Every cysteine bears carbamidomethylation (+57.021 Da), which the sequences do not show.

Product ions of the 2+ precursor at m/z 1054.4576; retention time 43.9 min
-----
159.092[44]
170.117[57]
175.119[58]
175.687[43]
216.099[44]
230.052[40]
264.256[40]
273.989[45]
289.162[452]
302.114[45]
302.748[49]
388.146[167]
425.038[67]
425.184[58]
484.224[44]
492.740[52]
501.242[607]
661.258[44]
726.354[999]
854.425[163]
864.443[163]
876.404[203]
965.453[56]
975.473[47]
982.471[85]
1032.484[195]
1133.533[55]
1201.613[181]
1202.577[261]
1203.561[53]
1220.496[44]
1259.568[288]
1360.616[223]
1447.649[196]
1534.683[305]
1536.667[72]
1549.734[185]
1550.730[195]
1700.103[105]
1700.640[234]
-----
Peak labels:
ion	m/z
imm. W	159.092
y1	175.119
b2	216.099
y2	289.162
internal DW	302.114
b4	388.146
y4-NH3	484.224
y4	501.242
b6	661.258
y6	726.354
y7	854.425
y8-NH3	965.453
y8	982.471
y11	1259.568
y12	1360.616
y13	1447.649
y14	1534.683
Top hit: NTGDWSSTGGYQQPQPDNR, probability 99%
Mods: none
Molecular formula: C87H126N28O34
Precursor error: +0.7 ppm
Matched intensity: 61%
Bond coverage: 12 of 18
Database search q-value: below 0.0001
Source protein: RE43931p (Dmel\CG6055, Q9VM07)
Protein's organism: Drosophila melanogaster

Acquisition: This sample is of Drosophila melanogaster origin. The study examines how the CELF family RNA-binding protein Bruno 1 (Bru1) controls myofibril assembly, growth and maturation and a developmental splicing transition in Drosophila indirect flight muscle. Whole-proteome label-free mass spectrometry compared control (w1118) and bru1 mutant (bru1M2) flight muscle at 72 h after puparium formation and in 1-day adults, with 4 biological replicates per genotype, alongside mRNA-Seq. The digest was prepared with trypsin. Fragmentation was carried out by HCD, with Q Exactive HF as the instrument.